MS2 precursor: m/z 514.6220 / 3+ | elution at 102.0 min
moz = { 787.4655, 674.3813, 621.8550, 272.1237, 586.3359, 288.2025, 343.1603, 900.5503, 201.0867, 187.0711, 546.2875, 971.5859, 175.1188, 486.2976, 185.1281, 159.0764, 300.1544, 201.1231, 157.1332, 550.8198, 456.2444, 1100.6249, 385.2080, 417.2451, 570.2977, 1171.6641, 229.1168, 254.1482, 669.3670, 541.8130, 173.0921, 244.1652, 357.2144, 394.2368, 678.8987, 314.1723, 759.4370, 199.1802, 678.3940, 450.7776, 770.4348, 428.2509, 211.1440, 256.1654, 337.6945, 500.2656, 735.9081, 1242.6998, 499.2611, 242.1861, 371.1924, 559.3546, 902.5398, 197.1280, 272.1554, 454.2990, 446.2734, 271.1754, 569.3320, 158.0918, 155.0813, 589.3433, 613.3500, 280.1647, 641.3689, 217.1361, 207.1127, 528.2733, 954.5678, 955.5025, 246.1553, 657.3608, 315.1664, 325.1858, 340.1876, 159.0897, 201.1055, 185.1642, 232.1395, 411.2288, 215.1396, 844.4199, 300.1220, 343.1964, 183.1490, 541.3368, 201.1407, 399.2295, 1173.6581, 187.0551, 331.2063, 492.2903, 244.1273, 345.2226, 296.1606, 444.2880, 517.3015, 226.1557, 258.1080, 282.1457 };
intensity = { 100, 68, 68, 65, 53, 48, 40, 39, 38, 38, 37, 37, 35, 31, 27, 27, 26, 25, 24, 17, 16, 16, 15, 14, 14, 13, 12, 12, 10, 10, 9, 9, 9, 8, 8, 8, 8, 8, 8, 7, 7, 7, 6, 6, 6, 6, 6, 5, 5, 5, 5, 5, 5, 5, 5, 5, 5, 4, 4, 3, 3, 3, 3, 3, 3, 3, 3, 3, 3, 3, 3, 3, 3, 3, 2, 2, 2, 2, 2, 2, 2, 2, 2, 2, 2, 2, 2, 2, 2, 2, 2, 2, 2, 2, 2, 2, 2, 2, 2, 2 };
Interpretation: ADIAAEAILKEELR (confidence 99%)
Modifications: none | Matched intensity: 82% | Bond coverage: 13 of 13 | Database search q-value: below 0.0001 | Organism: Ruegeria pomeroyi
Interpreted peaks:
157.1332 internal IA-CO
158.0918 y1-NH3
159.0764 a2
173.0921 internal AE-CO
175.1188 y1
185.1281 internal IA
187.0711 b2
201.0867 internal AE
201.1231 internal DI-CO
229.1168 internal DI
242.1861 internal LK
256.1654 internal IAA
271.1754 y2-NH3
272.1237 internal AAE
282.1457 b3-H2O
288.2025 y2
296.1606 internal EAI-H2O
300.1544 b3
314.1723 internal EAI
337.6945 y5²⁺
343.1603 internal AAEA
343.1964 a4
371.1924 b4
385.2080 internal IAAE
394.2368 y6²⁺
417.2451 y3
450.7776 y7²⁺
486.2976 y8²⁺
528.2733 y4-H2O
541.8130 y9-H2O²⁺
546.2875 y4
550.8198 y9²⁺
586.3359 y10²⁺
621.8550 y11²⁺
657.3608 y5-NH3
674.3813 y5
678.3940 y12²⁺
678.8987 y12²⁺+i
735.9081 y13²⁺
770.4348 y6-NH3
787.4655 y6
900.5503 y7
954.5678 y8-NH3
971.5859 y8
1100.6249 y9
1171.6641 y10
1242.6998 y11

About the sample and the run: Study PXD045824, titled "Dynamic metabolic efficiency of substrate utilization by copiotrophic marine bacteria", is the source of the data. The study's record names Alteromonas macleodii and Ruegeria pomeroyi DSS-3. Sample details: strain: DSS-3; material: cells; medium: acetate. Digestion of the proteins employed trypsin. Spectra were acquired on Orbitrap Fusion.